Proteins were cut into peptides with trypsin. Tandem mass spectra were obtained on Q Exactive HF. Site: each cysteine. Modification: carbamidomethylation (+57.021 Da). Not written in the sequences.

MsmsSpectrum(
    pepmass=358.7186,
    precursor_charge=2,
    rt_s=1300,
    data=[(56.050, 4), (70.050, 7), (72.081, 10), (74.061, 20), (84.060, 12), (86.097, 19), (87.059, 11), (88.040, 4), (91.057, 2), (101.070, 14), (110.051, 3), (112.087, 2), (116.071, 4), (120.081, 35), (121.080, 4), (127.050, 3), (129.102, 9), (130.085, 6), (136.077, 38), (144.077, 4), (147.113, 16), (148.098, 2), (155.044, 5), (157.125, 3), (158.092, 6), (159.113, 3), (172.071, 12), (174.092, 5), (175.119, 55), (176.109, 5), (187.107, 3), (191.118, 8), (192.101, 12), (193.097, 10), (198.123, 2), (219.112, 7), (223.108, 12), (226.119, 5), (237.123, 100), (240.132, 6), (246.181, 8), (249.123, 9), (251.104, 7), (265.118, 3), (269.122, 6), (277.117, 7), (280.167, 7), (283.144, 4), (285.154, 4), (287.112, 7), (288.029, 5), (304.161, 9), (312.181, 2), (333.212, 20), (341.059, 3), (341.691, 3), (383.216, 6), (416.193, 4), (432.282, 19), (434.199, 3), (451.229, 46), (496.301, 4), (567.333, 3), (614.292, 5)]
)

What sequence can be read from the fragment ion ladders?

With m/z 358.7186 and charge 2+, the precursor has a neutral mass of 715.423 Da.

y series, read from the C-terminus, starting from water plus a proton (19.018):
y1 147.113: +128.095 = K
y2 246.181: +99.068 = V
y3 333.212: +87.031 = S
y4 432.282: +99.070 = V
Last y ion to MH+: 284.15 = a mass that would fit Q + R

Here is the b series, read from the N-terminus and starting from a proton (1.007):
b2 172.071: +171.064 = a mass that would fit G + N
b3 285.154: +113.083 = L/I

Sequence with mass gaps: [gap 171.064]LVSVK. Any L could be I.

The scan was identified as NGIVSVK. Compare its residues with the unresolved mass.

171.064 = NG (calculated 171.064)
Whole peptide: calculated 715.423 Da, measured 715.423.

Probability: 0.99
Fragment matches: imm V (72.081); imm L/I (86.097); y1-18 (129.102); y1-17 (130.085); a2 (144.077); y1 (147.113); b2-17 (155.044); b2 (172.071); y2 (246.181); b3 (285.154); y3 (333.212); y4 (432.282)